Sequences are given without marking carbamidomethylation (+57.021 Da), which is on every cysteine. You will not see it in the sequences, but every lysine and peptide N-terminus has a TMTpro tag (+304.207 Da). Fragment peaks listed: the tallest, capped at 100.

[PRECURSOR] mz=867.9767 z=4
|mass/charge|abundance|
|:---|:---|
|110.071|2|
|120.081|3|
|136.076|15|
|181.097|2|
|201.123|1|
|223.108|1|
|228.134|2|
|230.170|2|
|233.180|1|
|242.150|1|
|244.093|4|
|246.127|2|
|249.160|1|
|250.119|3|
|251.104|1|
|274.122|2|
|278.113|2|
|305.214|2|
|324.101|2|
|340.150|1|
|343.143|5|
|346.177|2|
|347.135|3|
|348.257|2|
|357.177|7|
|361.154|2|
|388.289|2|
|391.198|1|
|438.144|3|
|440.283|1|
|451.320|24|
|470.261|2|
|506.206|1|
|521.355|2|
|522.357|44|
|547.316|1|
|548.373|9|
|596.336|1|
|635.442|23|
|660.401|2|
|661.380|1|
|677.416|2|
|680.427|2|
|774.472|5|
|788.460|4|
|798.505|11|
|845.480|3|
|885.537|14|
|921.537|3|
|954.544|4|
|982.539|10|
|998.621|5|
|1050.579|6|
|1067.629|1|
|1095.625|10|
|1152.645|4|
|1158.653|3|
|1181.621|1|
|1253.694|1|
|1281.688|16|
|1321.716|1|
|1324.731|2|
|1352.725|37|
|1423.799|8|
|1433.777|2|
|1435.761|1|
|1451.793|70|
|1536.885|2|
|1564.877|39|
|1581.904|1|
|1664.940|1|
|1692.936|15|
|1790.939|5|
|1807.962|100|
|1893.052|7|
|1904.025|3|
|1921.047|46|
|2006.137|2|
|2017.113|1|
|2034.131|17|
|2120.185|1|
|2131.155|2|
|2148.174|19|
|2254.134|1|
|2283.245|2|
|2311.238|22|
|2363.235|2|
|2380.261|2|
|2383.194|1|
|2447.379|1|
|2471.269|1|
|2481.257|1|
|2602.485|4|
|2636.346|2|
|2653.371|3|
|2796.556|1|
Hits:
* QNIQGHLGEAVIQDLINYCLSYIAK (confidence 99%)
Modified residues: only the fixed ones; Formula: C143[13C]14H252N36[15N]4O45S; Error: +1.3 ppm; Bonds covered: 23 of 24; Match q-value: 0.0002; Organism: Rattus norvegicus; Neutral mass: 3467.878 Da
Marked peaks: 451.320 -> y1, 522.357 -> y2, 635.442 -> y3, 798.505 -> y4, 885.537 -> y5, 998.621 -> y6, 1158.653 -> y7, 1321.716 -> y8, 1435.761 -> y9, 547.316 -> b2, 660.401 -> b3, 788.460 -> b4, 845.480 -> b5, 982.539 -> b6, 1095.625 -> b7, 1152.645 -> b8, 1281.688 -> b9, 1352.725 -> b10, 1451.793 -> b11, 1564.877 -> b12, 1692.936 -> b13, 1807.962 -> b14, 1921.047 -> b15, 2034.131 -> b16, 2148.174 -> b17, 2311.238 -> b18, 2471.269 -> b19, 1050.579 -> y15-NH3^2, 1433.777 -> b11-H2O, 1790.939 -> b14-NH3, 1904.025 -> b15-NH3, 2017.113 -> b16-NH3, 2131.155 -> b17-NH3, 2653.371 -> b21-H2O, 954.544 -> a6, 1067.629 -> a7, 1253.694 -> a9, 1324.731 -> a10, 1423.799 -> a11, 1536.885 -> a12, 1664.940 -> a13, 1893.052 -> a15, 2006.137 -> a16, 2120.185 -> a17, 2283.245 -> a18, 201.123 -> int(LS), 223.108 -> int(SY-CO), 228.134 -> int(NI), 242.150 -> int(IQ), 244.093 -> int(QD), 246.127 -> int(CL-CO), 250.119 -> int(NY-CO), 251.104 -> int(SY), 274.122 -> int(CL), 278.113 -> int(NY), 324.101 -> int(YC), 343.143 -> int(CLS-H2O), 357.177 -> int(IQD), 361.154 -> int(CLS), 391.198 -> int(INY), 438.144 -> int(NYC), 470.261 -> int(IQDL), 110.071 -> H immonium, 136.076 -> Y immonium, 305.214 -> whole tag

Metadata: Material from Rattus norvegicus was analysed. Sample details: material: hippocampus; time: young adult (8 weeks old at start); tmt mix: ethanol gavage and water gavage rats; fraction: 14. Digestion of the proteins employed trypsin. The experiment used Q Exactive HF as its mass spectrometer.